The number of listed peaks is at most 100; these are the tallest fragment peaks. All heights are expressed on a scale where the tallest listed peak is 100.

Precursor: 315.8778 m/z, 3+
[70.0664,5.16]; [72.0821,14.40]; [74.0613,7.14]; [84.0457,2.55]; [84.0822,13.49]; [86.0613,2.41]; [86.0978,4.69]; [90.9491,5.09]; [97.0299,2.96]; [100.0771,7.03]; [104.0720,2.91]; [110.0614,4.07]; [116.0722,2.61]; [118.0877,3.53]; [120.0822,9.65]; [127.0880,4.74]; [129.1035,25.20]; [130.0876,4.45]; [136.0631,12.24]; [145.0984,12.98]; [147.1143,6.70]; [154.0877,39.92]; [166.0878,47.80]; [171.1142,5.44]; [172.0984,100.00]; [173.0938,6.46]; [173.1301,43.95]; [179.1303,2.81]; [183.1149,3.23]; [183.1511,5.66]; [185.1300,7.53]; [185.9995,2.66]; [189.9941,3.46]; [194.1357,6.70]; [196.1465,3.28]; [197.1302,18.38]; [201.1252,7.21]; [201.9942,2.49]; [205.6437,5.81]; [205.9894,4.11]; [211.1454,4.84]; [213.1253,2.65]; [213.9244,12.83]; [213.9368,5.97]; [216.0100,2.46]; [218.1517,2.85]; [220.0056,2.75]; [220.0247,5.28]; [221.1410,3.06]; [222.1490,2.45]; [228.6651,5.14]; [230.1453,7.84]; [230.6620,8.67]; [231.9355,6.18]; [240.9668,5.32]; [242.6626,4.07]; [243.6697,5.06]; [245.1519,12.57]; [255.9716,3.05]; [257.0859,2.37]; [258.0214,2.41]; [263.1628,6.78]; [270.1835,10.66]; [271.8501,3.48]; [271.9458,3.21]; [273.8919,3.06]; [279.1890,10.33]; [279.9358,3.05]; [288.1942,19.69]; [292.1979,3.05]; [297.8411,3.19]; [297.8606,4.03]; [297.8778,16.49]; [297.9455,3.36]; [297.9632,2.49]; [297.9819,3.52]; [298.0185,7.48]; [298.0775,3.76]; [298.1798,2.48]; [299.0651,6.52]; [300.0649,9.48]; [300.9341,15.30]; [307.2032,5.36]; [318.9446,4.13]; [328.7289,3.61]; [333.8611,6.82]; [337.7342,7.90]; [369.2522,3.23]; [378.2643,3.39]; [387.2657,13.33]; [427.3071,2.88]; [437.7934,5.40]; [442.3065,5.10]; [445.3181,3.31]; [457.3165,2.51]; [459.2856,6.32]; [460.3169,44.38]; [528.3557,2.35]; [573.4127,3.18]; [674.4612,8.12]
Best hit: ATVTKKVAK (90%)
Formula: C42H80N12O12
Precursor mass error: +10.2 ppm
Bond coverage: 7 of 8
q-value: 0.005
Observed mass: 944.612 Da
Order taken from the database: K6-V7
Ions assigned: 129.1035 -> y1-H2O, 72.0821 -> immonium V, 84.0822 -> immonium K-NH3, 387.2657 -> y7²⁺, 145.0984 -> a2, 674.4612 -> y6, 337.7342 -> y6²⁺, 201.1252 -> y2-NH3, 74.0613 -> y1²⁺, 147.1143 -> y1, 173.0938 -> b2, 437.7934 -> y8²⁺, 130.0876 -> y1-NH3, 328.7289 -> y6-H2O²⁺, 378.2643 -> y7-H2O²⁺, 445.3181 -> y4, 573.4127 -> y5, 292.1979 -> y8³⁺, 427.3071 -> y4-H2O, 218.1517 -> y2

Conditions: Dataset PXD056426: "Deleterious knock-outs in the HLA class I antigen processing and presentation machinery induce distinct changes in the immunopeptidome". Organism(s): Homo sapiens. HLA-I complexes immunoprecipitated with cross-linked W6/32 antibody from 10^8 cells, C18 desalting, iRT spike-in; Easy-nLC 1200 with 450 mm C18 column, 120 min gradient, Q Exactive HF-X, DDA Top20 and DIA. The sample: strain: HAP1; material: cultured cells; extract: HLA class I immunopeptides (W6/32 immunoprecipitation). The workflow contained no protease digestion step. Note that fragmentation was by HCD.